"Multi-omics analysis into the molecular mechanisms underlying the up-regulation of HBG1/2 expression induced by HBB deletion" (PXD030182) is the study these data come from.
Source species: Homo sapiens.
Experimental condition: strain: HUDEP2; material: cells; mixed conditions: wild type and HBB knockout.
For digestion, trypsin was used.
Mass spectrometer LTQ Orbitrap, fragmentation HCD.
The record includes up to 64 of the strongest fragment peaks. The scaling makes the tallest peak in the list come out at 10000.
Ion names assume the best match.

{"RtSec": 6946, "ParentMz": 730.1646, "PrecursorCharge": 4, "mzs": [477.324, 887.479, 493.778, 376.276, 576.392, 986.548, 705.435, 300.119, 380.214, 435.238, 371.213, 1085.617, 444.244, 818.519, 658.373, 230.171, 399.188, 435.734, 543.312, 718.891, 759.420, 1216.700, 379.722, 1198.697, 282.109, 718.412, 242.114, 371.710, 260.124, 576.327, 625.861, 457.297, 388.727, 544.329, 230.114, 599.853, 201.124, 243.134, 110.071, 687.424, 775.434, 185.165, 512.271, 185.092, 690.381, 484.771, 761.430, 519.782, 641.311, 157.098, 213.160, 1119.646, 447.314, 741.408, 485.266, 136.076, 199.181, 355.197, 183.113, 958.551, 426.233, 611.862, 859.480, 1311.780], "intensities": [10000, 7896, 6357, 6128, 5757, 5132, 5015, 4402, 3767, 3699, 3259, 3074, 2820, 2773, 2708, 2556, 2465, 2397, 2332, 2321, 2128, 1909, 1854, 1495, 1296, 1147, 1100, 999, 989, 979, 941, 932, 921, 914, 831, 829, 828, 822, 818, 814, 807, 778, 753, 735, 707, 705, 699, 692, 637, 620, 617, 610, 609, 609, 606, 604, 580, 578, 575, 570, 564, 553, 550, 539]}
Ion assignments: 376.276 [y_1 +K[+229.1629]], 477.324 [y_2 +T], 576.392 [y_3 +V], 705.435 [y_4 +E], 818.519 [y_5 +L], 1119.646 [y_8 +SDV], 1216.700 [y_9 +P], 457.297 [b_2 +[+229.1629]-LN], 544.329 [b_3 +S], 658.373 [b_4 +N], 759.420 [b_5 +T], 887.479 [b_6 +Q], 986.548 [b_7 +V], 1085.617 [b_8 +V], 1198.697 [b_9 +L], 1311.780 [b_10 +L], 687.424 [y_4-18], 599.853 [y_9-18^2], 741.408 [b_5-18], 859.480 [a_6], 958.551 [a_7], 157.098 [internal PS-28], 183.113 [internal LS-18], 185.092 [internal PS], 185.165 [internal VL-28], 201.124 [internal LS], 213.160 [internal VL], 230.114 [internal TQ], 242.114 [internal SAT-18], 243.134 [internal LE], 260.124 [internal SAT], 282.109 [internal PSD-18], 300.119 [internal PSD], 399.188 [internal PSDV], 512.271 [internal PSDVL], 641.311 [internal PSDVLE], 230.171 [tag ion]
Putative IDs: {"[+229.1629]-LNSNTQVVLLSATMPSDVLEVTK[+229.1629]": "99%"}
Backbone bonds with an ion: 16 of 22; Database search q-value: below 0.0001